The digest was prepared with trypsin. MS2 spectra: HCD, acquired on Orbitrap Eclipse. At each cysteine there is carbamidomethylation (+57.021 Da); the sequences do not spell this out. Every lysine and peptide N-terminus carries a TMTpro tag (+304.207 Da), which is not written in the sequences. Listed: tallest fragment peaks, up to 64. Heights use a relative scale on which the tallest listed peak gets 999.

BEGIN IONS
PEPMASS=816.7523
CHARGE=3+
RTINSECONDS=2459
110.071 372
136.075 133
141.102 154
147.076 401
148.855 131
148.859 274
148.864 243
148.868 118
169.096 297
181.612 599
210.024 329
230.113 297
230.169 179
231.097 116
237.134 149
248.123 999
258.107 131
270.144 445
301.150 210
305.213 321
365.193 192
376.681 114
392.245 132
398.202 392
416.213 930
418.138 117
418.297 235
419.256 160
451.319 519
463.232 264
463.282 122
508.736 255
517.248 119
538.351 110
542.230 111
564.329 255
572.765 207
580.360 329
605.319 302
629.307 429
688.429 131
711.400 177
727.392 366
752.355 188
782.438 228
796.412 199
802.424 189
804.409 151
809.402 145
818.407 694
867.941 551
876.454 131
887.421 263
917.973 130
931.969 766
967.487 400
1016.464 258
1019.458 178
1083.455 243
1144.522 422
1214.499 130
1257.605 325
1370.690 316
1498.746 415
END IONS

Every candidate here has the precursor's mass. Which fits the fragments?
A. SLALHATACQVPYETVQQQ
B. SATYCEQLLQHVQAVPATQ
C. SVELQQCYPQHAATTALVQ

B - SATYCEQLLQHVQAVPATQ. Matches (b and y ions) = 2 for A, 17 for B and 2 for C.

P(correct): 99%
Labelled peaks: 147.076 -> y(1); 248.123 -> y(2); 416.213 -> y(4); 392.245 -> b(1); 463.282 -> b(2); 564.329 -> b(3); 727.392 -> b(4); 887.421 -> b(5); 1016.464 -> b(6); 1144.522 -> b(7); 1257.605 -> b(8); 1370.690 -> b(9); 1498.746 -> b(10); 818.407 -> b(11)++; 867.941 -> b(12)++; 931.969 -> b(13)++; 967.487 -> b(14)++; 230.113 -> y(2)-H2O; 231.097 -> y(2)-NH3; 301.150 -> y(3)-H2O; 398.202 -> y(4)-H2O; 796.412 -> y(8)-NH3; 809.402 -> b(11)-H2O++; 141.102 -> internal PA-CO; 169.096 -> internal PA; 237.134 -> internal HV; 258.107 -> internal EQ; 270.144 -> internal PAT; 365.193 -> internal QHV; 418.138 -> internal CEQ; 110.071 -> immonium H; 136.075 -> immonium Y; 305.213 -> cleaved tag